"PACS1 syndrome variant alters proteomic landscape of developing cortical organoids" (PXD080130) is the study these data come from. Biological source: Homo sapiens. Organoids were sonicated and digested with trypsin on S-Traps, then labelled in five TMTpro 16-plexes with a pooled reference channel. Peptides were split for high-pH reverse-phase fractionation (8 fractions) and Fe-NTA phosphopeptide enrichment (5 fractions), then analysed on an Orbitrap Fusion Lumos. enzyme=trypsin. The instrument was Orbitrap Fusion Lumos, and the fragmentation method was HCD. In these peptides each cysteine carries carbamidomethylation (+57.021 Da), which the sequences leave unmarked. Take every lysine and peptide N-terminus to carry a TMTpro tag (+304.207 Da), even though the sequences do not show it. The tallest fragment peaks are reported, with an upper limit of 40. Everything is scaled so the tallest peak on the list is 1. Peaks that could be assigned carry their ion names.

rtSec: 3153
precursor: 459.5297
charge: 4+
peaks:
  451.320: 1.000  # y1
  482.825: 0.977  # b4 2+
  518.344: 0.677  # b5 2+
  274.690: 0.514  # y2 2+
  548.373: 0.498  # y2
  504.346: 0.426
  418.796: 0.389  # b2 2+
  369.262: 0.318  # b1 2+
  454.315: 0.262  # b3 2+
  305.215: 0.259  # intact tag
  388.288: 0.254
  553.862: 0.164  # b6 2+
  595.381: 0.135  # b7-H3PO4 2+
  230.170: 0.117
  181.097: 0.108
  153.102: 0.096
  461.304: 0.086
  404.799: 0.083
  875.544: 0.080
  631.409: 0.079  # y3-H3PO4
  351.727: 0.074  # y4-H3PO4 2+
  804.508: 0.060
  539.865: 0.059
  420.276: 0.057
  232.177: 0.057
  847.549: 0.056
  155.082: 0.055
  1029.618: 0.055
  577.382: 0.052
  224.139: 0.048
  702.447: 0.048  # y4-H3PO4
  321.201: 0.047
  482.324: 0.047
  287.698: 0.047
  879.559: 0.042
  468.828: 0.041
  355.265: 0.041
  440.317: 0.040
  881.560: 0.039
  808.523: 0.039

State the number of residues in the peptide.
9 residues.

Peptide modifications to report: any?
Yes. Present: phosphorylation on T7.

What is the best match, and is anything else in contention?
1) KVAGAAT[Phospho]PK (confident, 99%)

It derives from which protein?
Histone H1.3 (H1-3, P16402), residues 141 to 149.

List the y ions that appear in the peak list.
y1 and y2.

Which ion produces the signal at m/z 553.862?
The ion b6 2+ gives the peak at m/z 553.862; it corresponds to the first 6 residues (KVAGAA), charge 2+.

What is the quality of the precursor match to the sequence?
Theoretical m/z = 459.5298, thus error = -0.1 ppm.